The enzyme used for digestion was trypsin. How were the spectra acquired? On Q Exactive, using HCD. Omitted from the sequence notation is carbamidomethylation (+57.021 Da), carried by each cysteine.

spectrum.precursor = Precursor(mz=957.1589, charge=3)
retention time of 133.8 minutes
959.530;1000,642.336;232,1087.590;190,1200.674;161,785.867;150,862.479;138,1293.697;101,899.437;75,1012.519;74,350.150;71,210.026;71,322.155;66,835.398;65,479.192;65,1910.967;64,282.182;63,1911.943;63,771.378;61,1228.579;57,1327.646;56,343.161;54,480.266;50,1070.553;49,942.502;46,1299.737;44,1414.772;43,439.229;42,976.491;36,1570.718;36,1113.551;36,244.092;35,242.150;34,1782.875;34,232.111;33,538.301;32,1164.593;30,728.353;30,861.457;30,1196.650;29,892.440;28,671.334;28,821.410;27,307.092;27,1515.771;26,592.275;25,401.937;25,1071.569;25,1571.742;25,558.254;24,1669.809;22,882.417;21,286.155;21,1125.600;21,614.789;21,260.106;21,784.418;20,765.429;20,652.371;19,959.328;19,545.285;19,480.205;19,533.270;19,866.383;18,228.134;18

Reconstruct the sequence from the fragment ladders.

The precursor, m/z 957.1589 with charge state 3+, has neutral mass 2868.455 Da.

Reading the y ions from the C-terminus, with water plus a proton (19.018) as the start:
y? 439.229: +420.211 = a gap (residues unknown)
y? 538.301: +99.072 = V
y? 765.429: +227.128 = a gap that fits A + R, or L/I + N, or Q + V (order open)
y? 862.479: +97.050 = P
y? 959.530: +97.051 = P
y? 1087.590: +128.060 = Q
y? 1200.674: +113.084 = L/I
y? 1299.737: +99.063 = V
y? 1414.772: +115.035 = D
The whole peptide (MH+) lies 1454.69 above the last y ion, matching a gap (residues unknown)

b series, N-terminal residue first, counted from a proton (1.007):
b2 350.150: +349.143 = a gap that fits W + Y (order open)
b3 479.192: +129.042 = E
b4 592.275: +113.083 = L/I
b6 861.457: +269.182 = a gap that fits L/I + R (order open)
b7 976.491: +115.034 = D
b8 1113.551: +137.060 = H
b9 1228.579: +115.028 = D
b10 1327.646: +99.067 = V
b12 1570.718: +243.072 = a gap that fits D + Q, or E + N (order open)
b14 1782.875: +212.157 = a gap that fits L/I + V (order open)

Joining the ladders at b 1327.646 and y 1414.772: 128.05 = Q

Combined: (349.143 Da)EL(269.182 Da)DHDVQDVLQPP(227.128 Da)V(420.211 Da). These steps give only the mass of each gap. Mass does not tell L from I, so L stands for either.

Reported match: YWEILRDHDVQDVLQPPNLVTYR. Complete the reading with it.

Gap 349.143 -> YW (349.143)
Gap 269.182 -> LR (269.185)
Gap 227.128 -> NL (227.127)
Gap 420.211 -> TYR (420.212)
Peptide mass: 2868.456 Da (calculated).

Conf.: 99%
Identified fragments: 228.134 (internal VQ), 242.150 (internal LQ), 244.092 (internal QD), 322.155 (a2), 343.161 (internal DVQ), 350.150 (b2), 439.229 (y3), 479.192 (b3), 480.266 (y8 2+), 538.301 (y4), 592.275 (b4), 614.789 (b9 2+), 728.353 (b11 2+), 765.429 (y6), 785.867 (b12 2+), 835.398 (b13 2+), 861.457 (b6), 862.479 (y7), 942.502 (y8-NH3), 959.530 (y8), 976.491 (b7), 1070.553 (y9-NH3), 1087.590 (y9), 1113.551 (b8), 1200.674 (y10), 1228.579 (b9), 1299.737 (y11), 1327.646 (b10), 1414.772 (y12), 1570.718 (b12), 1669.809 (b13), 1782.875 (b14), 1910.967 (b15)